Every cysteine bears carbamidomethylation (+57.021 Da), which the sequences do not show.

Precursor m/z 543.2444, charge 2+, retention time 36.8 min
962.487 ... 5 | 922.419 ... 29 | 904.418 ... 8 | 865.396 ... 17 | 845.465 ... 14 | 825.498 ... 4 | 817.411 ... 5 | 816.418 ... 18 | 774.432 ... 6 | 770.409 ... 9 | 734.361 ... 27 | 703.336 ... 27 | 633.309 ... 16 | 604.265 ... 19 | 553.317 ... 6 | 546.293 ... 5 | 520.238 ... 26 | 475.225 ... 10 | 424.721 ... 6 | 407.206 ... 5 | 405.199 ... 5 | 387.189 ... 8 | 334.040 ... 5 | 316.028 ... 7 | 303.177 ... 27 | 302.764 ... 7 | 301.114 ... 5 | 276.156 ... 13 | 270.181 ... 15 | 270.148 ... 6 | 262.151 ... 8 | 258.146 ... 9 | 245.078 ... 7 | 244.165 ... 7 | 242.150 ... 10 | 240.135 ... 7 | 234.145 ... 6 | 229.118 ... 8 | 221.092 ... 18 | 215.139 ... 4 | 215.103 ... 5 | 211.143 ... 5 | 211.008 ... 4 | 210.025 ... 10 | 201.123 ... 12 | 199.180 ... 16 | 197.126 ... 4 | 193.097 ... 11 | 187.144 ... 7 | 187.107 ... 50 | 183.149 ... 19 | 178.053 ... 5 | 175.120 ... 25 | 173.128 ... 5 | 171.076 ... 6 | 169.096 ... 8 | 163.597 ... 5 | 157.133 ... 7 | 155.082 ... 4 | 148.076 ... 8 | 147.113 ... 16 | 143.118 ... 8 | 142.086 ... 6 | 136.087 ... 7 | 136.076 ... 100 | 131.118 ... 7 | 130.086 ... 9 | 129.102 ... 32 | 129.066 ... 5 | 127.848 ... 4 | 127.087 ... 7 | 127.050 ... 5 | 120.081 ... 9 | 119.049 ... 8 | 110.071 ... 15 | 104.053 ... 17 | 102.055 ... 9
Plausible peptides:
1. YGMTLDEEK | 99%
Theoretical neutral mass: 1084.4747 Da; Precursor error: -0.4 ppm; Bond coverage: 7 of 8; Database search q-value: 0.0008
Matched peaks: {"imm E": 102.055, "imm M": 104.053, "y(1)-H2O": 129.102, "y(1)-NH3": 130.086, "imm Y": 136.076, "y(1)": 147.113, "a(2)": 193.097, "b(2)": 221.092, "y(2)-H2O": 258.146, "y(2)": 276.156, "y(3)-H2O": 387.189, "y(3)": 405.199, "y(5)": 633.309, "y(6)": 734.361, "y(7)": 865.396, "y(8)": 922.419}

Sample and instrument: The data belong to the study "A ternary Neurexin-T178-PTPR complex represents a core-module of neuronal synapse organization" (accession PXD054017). Species in the dataset: Mus musculus and Rattus norvegicus. Digestion protease: trypsin.